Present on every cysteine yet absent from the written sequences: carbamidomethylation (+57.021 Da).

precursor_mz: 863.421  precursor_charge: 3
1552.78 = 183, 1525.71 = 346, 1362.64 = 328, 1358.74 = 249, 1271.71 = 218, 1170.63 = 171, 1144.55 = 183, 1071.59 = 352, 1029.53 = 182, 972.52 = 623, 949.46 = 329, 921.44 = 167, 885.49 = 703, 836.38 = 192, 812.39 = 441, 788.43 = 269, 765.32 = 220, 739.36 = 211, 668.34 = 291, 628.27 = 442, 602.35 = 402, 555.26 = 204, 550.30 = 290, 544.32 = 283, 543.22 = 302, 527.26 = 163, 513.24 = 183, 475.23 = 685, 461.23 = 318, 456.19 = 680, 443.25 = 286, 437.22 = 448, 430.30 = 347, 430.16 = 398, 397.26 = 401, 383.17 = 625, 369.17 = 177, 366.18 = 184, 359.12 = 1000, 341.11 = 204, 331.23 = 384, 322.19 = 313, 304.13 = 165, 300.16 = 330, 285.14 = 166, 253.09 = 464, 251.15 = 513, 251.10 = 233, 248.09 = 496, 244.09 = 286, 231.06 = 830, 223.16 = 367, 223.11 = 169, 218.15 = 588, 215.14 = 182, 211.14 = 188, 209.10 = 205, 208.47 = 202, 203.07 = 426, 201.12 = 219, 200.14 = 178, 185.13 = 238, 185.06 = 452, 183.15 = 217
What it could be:
* DDQASYVAWGHSTVVSPWGDVLAK, confident
Modifications: none; Monoisotopic mass: 2587.2343 Da; Cleavages seen: 13 of 23; Protein: Omega-amidase NIT2 (NIT2, A0ABI7X7W6); Location: 218-241; Precursor neutral mass: 2587.241 Da; Order taken from the database: S5-H11, T13-V14, G19-D20, A23-K24
Matched peaks:
m/z 218.15: y2 +AK
m/z 331.23: y3 +L
m/z 430.30: y4 +V
m/z 602.35: y6 +GD
m/z 788.43: y7 +W
m/z 885.49: y8 +P
m/z 443.25: y8++
m/z 972.52: y9 +S
m/z 1071.59: y10 +V
m/z 1271.71: y12 +TV
m/z 1358.74: y13 +S
m/z 231.06: b2 +DD
m/z 359.12: b3 +Q
m/z 430.16: b4 +A
m/z 200.14: y2-H2O
m/z 201.12: y2-NH3
m/z 341.11: b3-H2O
m/z 203.07: a2
m/z 383.17: int GHST
m/z 456.19: int PWGD
m/z 555.26: int PWGDV
m/z 668.34: int PWGDVL

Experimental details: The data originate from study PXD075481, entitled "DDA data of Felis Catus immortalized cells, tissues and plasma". Sample origin: Felis catus. Sample conditions: material: brain tissue; health: healthy. The peptides result from digestion with trypsin. Setup: Q Exactive HF, HCD.